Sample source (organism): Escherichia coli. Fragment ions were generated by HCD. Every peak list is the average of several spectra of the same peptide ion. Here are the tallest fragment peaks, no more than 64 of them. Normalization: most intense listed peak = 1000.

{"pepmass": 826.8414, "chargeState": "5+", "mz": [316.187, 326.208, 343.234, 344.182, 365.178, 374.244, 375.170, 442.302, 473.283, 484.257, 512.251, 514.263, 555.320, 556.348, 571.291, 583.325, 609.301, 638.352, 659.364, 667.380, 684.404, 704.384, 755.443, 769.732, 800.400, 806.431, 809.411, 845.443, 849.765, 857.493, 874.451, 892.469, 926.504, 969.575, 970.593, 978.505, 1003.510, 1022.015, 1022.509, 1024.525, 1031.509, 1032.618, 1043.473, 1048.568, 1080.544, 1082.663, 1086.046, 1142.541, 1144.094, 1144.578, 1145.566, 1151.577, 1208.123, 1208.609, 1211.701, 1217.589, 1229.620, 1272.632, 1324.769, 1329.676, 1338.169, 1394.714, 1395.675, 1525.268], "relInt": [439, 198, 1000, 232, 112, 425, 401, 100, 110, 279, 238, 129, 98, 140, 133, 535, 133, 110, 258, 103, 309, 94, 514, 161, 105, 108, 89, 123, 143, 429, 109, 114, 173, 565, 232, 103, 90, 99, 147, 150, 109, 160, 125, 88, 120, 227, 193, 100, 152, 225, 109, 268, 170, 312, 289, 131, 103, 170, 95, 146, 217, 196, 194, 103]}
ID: LFLMSDAVTAGLRGQKPGEGYNIQQMLEILTAQNVPVK
P(correct): 0.90
Alternative assignments: n/a
Chemical formula: C183H301N49O55S2
Bond coverage: 14 of 37
Source protein: Protein YchN (ychN, P0AB52)
Position in protein: 39-76
Protein's organism: Escherichia coli
Residues whose order the peaks leave open: L1-L3, M4-T9, A10-G18, E19-Q24, L30-T31, P36-K38
Annotated peaks:
y3+: 343.234
y4+: 442.302
y5+: 556.348
y6+: 684.404
y7+: 755.443
y9+: 969.575
y10+: 1082.663
y11+: 1211.701
y12+: 1324.769
y20++: 1144.578
b3+: 374.244
b9+: 978.505
b24+++: 849.765
b25++: 1338.169
b25+++: 892.469
y3-NH3+: 326.208
y6-NH3+: 667.380
b10-H2O+: 1031.509
b25-NH3++: 1329.676
b26-H2O++: 1394.714
NIQQ internal: 484.257
y9+ iso1: 970.593